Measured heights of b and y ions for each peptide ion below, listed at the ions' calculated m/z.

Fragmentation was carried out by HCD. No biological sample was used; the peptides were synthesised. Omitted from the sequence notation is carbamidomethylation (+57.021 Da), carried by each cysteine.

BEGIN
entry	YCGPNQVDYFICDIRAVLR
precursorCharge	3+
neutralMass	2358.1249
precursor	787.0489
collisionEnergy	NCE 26
mz	Height	annotation
175.119	2	y1+
288.203	1	y2+
324.101	46	b2+
364.250	6	y6++
381.123	8	b3+
501.779	2	y8++
558.321	2	y9++
592.218	2	b5+
631.856	5	y10++
713.387	11	y11++
720.277	3	b6+
727.494	2	y6+
770.901	26	y12++
819.345	2	b7+
820.435	25	y13++
884.464	8	y14++
941.486	6	y15++
990.012	21	y16++
1018.523	100	y17++
1098.538	4	y18++
END

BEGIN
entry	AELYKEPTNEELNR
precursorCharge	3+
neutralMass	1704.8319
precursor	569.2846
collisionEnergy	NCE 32
mz	Height	annotation
175.119	7	y1+
201.087	80	b2+
201.627	1	y3++
289.162	9	y2+
314.171	11	b3+
402.246	24	y3+
477.234	2	b4+
486.741	12	y8++
531.289	28	y4+
551.262	2	y9++
615.310	36	y10++
660.331	21	y5+
696.841	25	y11++
734.372	8	b6+
753.383	17	y12++
774.374	23	y6+
817.905	2	y13++
875.422	7	y7+
932.472	2	b8+
972.474	100	y8+
1101.517	29	y9+
1229.612	7	y10+
END

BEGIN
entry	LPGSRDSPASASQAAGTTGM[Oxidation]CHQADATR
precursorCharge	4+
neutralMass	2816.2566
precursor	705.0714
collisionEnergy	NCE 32
mz	Height	annotation
175.119	35	y1+
211.144	14	b2+
276.167	15	y2+
347.204	100	y3+
357.182	4	b7++
399.696	9	y7++
441.227	20	b9++
462.231	36	y4+
479.712	18	y8++
484.743	31	b10++
520.262	28	b11++
533.268	61	y5+
553.229	15	y9++
563.778	28	b12++
581.740	31	y10++
626.326	11	b6+
627.807	20	b13++
632.264	41	y11++
661.326	66	y6+
663.326	17	b14++
682.788	26	y12++
702.309	24	y21+++
711.298	80	y13++
713.358	24	b7+
746.817	79	y14++
782.336	59	y15++
798.385	47	y7+
846.365	8	y16++
881.448	39	b9+
889.881	9	y17++
958.416	36	y8+
968.480	28	b10+
1039.517	32	b11+
1126.549	24	b12+
1162.473	20	y10+
1254.607	5	b13+
1263.521	9	y11+
END

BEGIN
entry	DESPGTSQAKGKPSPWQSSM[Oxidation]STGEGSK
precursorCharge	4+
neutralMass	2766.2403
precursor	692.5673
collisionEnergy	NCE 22
mz	Height	annotation
147.113	1	y1+
245.077	57	b2+
291.166	1	y3+
332.109	29	b3+
333.159	1	y7++
406.676	1	y8++
429.162	1	b4+
450.192	2	y9++
477.230	1	y5+
493.708	2	y10++
557.738	1	y11++
578.278	1	y6+
594.620	1	b17+++
623.631	1	b18+++
632.304	8	y18+++
665.310	3	y7+
699.304	1	y13++
727.680	1	y21+++
761.362	1	y22+++
780.369	7	y23+++
812.720	100	y24+++
827.397	1	b16++
841.731	92	y25+++
883.904	1	y17++
891.426	1	b17++
899.378	1	y9+
934.942	1	b18++
986.410	4	y10+
END

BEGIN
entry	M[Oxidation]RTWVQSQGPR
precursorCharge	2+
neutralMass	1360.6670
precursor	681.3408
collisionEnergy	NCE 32
mz	Height	annotation
175.119	16	y1+
272.172	8	y2+
304.144	12	b2+
329.193	16	y3+
405.191	4	b3+
457.252	9	y4+
479.249	4	y8++
544.284	26	y5+
591.271	6	b4+
607.823	28	y10++
672.342	100	y6+
690.339	9	b5+
771.411	44	y7+
818.398	12	b6+
905.430	6	b7+
957.490	46	y8+
1033.488	8	b8+
1058.538	70	y9+
1090.510	8	b9+
1187.563	3	b10+
END

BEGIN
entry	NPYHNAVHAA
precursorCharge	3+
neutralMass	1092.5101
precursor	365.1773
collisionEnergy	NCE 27
mz	Height	annotation
161.092	90	y2+
234.632	13	y5++
256.616	7	b4++
291.653	11	y6++
298.151	76	y3+
360.183	100	y7++
397.219	61	y4+
441.714	73	y8++
468.257	41	y5+
490.241	63	y9++
512.225	8	b4+
582.299	46	y6+
719.358	41	y7+
END

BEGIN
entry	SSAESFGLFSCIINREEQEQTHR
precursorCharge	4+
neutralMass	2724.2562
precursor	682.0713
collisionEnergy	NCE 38
mz	Height	annotation
175.071	28	b2+
175.119	50	y1+
207.116	56	y3++
246.108	5	b3+
271.146	2	y4++
312.178	9	y2+
375.151	11	b4+
413.226	9	y3+
462.183	3	b5+
541.284	20	y4+
606.789	4	y9++
663.811	23	y10++
666.273	2	b7+
670.327	9	y5+
720.353	55	y11++
776.895	41	y12++
779.357	4	b8+
798.385	12	y6+
856.910	47	y13++
900.426	100	y14++
927.428	7	y7+
973.961	79	y15++
1030.503	12	y16++
1056.470	5	y8+
1059.013	41	y17++
1132.547	4	y18++
1176.063	7	y19++
1319.619	2	y22++
END

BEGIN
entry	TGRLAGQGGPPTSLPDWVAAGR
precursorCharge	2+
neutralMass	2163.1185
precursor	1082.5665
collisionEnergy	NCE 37
mz	Height	annotation
159.076	3	b2+
175.119	18	y1+
232.140	6	y2+
303.178	6	y3+
315.178	12	b3+
374.215	11	y4+
428.262	2	b4+
473.283	5	y5+
499.299	5	b5+
547.291	2	b12++
556.320	4	b6+
590.807	2	b13++
647.349	2	b14++
659.362	100	y6+
683.859	6	y13++
684.379	7	b7+
741.400	5	b8+
753.389	2	b16++
774.389	4	y7+
798.422	14	b9+
871.442	27	y8+
895.474	2	b10+
895.963	2	b18++
984.526	4	y9+
1071.558	6	y10+
1093.575	3	b12+
1172.606	2	y11+
1180.607	5	b13+
1269.659	8	y12+
1293.691	14	b14+
1366.711	12	y13+
1390.744	2	b15+
1423.733	6	y14+
1480.754	10	y15+
1505.771	37	b16+
1665.834	5	y17+
1691.850	2	b17+
1736.871	3	y18+
1990.014	2	b21+
END

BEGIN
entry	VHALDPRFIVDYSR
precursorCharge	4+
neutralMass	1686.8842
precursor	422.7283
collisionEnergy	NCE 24
mz	Height	annotation
175.119	9	y1+
213.111	4	y3++
237.135	31	b2+
262.151	30	y2+
263.817	1	b7+++
268.645	5	b5++
270.624	2	y4++
308.172	13	b3+
320.158	3	y5++
384.877	14	y9+++
395.222	6	b7++
421.256	5	b4+
425.214	50	y3+
468.756	25	b8++
525.298	72	b9++
536.283	83	b5+
540.241	100	y4+
574.832	12	b10++
576.812	23	y9++
632.346	11	b11++
634.325	5	y10++
639.310	7	y5+
END

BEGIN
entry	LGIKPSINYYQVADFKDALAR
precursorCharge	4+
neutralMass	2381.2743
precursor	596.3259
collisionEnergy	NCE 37
mz	Height	annotation
171.113	25	b2+
175.119	38	y1+
246.156	15	y2+
284.197	7	b3+
337.203	16	y6++
359.240	14	y3+
410.737	48	y7++
430.277	73	y4+
468.251	18	y8++
503.769	42	y9++
545.304	100	y5+
553.304	50	y10++
596.377	31	b6+
617.333	25	y11++
673.399	49	y6+
698.865	27	y12++
700.369	3	y18+++
709.461	30	b7+
780.396	7	y13++
820.468	58	y7+
823.504	55	b8+
837.418	7	y14++
935.495	46	y8+
937.476	9	y16++
986.002	5	y17++
986.567	21	b9+
1006.532	90	y9+
1105.600	45	y10+
1106.592	25	y19++
1149.630	3	b10+
1233.659	13	y11+
1396.722	7	y12+
END

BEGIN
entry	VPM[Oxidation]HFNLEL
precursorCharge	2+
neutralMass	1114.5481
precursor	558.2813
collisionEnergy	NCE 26
mz	Height	annotation
132.102	30	y1+
197.128	8	b2+
261.145	14	y2+
371.671	28	b6++
374.229	5	y3+
428.213	41	b7++
481.223	5	b4+
492.734	100	b8++
508.747	25	y8++
628.291	8	b5+
635.340	1	y5+
742.334	35	b6+
772.399	1	y6+
855.418	64	b7+
919.434	4	y7+
984.461	42	b8+
1016.487	10	y8+
END